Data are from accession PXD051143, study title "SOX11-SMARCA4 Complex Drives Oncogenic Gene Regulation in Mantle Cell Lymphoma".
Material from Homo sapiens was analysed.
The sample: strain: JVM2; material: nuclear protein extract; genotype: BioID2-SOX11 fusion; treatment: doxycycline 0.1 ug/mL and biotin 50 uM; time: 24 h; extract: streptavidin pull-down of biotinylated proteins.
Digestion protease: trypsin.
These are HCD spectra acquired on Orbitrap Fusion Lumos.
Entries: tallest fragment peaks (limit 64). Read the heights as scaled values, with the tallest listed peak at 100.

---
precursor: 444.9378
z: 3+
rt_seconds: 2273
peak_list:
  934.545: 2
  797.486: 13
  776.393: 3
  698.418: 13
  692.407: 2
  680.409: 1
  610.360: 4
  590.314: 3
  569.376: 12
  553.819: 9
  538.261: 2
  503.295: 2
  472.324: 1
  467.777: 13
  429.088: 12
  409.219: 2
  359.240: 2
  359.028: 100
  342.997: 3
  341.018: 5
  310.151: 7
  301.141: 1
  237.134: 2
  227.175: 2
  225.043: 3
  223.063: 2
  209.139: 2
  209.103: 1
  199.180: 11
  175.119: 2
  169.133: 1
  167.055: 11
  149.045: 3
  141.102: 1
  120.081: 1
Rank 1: LITAHVEPLLAR [99%]
Chemical formula: C61H105N17O16
Precursor error: -0.7 ppm
Bonds covered: 10 of 11
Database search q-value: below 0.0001
Protein: Interferon regulatory factor 4 (IRF4, Q15306)
Organism: Homo sapiens
Neutral mass: 1331.792 Da
Residues the ladder does not order: L10-A11
Peak labels: 797.486 is y7, 698.418 is y6, 467.777 is y8++, 569.376 is y5, 199.180 is a2, 553.819 is y10++, 310.151 is int(TAH), 610.360 is y11++, 175.119 is y1, 409.219 is int(TAHV), 934.545 is y8, 503.295 is y9++, 359.240 is y3, 227.175 is b2, 680.409 is y6-H2O, 472.324 is y4